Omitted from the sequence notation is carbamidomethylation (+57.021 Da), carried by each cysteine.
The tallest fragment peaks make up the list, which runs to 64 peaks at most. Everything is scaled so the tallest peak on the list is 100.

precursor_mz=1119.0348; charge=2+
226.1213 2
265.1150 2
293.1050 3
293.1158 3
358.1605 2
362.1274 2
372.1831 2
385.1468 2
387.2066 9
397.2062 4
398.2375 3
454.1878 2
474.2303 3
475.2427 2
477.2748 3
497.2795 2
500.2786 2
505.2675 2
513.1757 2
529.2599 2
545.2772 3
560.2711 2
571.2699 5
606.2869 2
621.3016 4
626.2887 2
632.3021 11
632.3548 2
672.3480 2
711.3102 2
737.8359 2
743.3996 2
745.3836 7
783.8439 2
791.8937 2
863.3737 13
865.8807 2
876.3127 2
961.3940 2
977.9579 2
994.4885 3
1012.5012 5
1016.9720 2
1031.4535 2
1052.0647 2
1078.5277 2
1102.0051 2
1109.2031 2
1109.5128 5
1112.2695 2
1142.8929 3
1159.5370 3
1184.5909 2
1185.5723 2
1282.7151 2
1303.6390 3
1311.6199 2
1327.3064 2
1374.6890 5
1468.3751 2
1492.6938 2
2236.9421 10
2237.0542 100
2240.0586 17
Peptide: YEVLDQDPAGAWFISASPDR
Estimated confidence: highly likely
Mods: none; Precursor error: +5.1 ppm; Intensity explained: 53%; Taxon: Caulobacter vibrioides; Observed mass: 2236.055 Da; Order not shown by the fragments: Y1-E2, V3-L4, D5-D7, P8-A9, G10-A11, W12-F13, S17-R20
Peaks accounted for: 265.1150 = a_2; 293.1158 = b_2; 474.2303 = y_4; 477.2748 = a_4; 505.2675 = b_4; 545.2772 = y_5; 632.3021 = y_6; 745.3836 = y_7; 863.3737 = b_7; 1031.4535 = b_9; 1078.5277 = y_9; 1159.5370 = b_11; 1374.6890 = y_13; 1492.6938 = b_13; 2237.0542 = p

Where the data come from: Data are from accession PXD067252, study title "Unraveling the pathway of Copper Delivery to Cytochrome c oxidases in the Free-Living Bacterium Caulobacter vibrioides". Source species: Caulobacter vibrioides NA1000. Digested with trypsin. The instrument used was timsTOF Pro.